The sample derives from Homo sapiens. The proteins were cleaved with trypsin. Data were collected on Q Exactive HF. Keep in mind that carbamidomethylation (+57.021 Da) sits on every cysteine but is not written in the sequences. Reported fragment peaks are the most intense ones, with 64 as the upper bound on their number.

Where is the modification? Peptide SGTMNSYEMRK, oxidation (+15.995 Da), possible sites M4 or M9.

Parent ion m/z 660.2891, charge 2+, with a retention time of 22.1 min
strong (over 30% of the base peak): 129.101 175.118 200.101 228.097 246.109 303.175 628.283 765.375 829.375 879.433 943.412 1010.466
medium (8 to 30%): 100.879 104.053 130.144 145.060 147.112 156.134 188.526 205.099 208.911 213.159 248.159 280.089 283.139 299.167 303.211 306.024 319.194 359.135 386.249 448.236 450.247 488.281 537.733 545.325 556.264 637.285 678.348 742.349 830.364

So it is M9: SGTMNSYEM(ox)RK. Agreement with y5 at 742.349, y6 at 829.375 and y7 at 943.412 is found for M9 but not for M4.

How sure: very strong
Fragment assignments:
y1: 147.112
y2: 303.211
y3: 450.247
y5: 742.349
y6: 829.375
y7: 943.412
y8(2+): 537.733
b2: 145.060
b3: 246.109
y1-H2O: 129.101
y3-CH4SO: 386.249
y5-CH4SO: 678.348
y8-CH4SO: 1010.466
b3-H2O: 228.097
b4-H2O: 359.135
precursor-CH4SO(2+): 628.283
M immonium: 104.053